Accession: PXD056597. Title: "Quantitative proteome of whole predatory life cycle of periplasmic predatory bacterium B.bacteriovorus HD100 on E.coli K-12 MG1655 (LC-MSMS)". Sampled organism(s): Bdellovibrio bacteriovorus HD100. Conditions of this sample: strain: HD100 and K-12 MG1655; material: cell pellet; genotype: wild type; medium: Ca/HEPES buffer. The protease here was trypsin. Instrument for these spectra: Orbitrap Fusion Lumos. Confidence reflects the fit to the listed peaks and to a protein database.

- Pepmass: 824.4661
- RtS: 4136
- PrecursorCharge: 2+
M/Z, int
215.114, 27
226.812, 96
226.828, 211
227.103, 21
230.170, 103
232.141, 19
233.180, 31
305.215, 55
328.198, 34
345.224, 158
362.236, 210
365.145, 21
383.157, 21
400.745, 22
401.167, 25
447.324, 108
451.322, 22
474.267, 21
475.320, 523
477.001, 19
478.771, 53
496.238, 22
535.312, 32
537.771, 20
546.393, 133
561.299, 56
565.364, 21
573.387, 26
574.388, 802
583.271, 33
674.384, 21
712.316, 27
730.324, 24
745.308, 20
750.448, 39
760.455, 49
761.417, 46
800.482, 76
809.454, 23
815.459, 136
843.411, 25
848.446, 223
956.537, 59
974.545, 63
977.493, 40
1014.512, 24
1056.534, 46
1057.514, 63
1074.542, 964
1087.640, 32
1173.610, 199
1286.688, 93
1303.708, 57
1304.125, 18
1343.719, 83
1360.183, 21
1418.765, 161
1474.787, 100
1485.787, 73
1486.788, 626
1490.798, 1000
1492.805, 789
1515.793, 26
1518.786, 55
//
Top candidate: (tmtpro)-GLVPESSISELGR (secure)
Elemental formula: C65[13C]7H123N17[15N]2O24
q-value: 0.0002
Organism: Bdellovibrio bacteriovorus
Order not fixed by the main ion series: G12-R13
Peak labels: 215.114 is y2-17 | 227.103 is int. PE | 232.141 is y2 | 305.215 is tag ion | 328.198 is y3-17 | 345.224 is y3 | 362.236 is b1 | 401.167 is int. PESS | 447.324 is a2 | 474.267 is y4 | 475.320 is b2 | 537.771 is y10^2 | 546.393 is a3 | 561.299 is y5 | 574.388 is b3 | 674.384 is y6 | 761.417 is y7 | 800.482 is b5 | 815.459 is precursor-18^2 | 848.446 is y8 | 956.537 is b7-18 | 974.545 is b7 | 977.493 is y9 | 1056.534 is y10-18 | 1057.514 is y10-17 | 1074.542 is y10 | 1087.640 is b8 | 1173.610 is y11 | 1286.688 is y12 | 1303.708 is b10